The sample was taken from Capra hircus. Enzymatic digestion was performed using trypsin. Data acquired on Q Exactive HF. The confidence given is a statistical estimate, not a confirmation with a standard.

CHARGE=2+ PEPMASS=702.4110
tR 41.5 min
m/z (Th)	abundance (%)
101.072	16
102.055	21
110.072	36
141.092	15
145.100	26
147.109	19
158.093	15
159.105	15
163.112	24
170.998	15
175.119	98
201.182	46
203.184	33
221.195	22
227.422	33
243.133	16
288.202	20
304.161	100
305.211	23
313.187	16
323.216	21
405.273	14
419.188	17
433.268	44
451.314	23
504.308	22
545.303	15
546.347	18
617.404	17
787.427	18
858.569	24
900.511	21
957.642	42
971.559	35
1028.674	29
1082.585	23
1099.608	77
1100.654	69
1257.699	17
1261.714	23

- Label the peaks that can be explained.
  175.119 -> y1; 1099.608 -> b7-NH3; 433.268 -> b1; 971.559 -> y8; 305.211 -> tag ion; 504.308 -> b2; 900.511 -> y7; 102.055 -> Imm-E; 288.202 -> y2; 787.427 -> y6; 101.072 -> Imm-Q; 545.303 -> y4; 158.093 -> y1-NH3; 405.273 -> a1

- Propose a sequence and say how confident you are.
  (itraq8)-QALLEEQLR
Confidence: 99%

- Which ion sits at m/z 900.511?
  Identity of m/z 900.511: y7 - the last 7 residues (LLEEQLR), charge 1+.

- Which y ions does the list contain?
  y1, y2, y4, y6, y7 and y8.

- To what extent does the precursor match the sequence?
  Compared with the calculated m/z (702.4116), the error amounts to -0.9 ppm.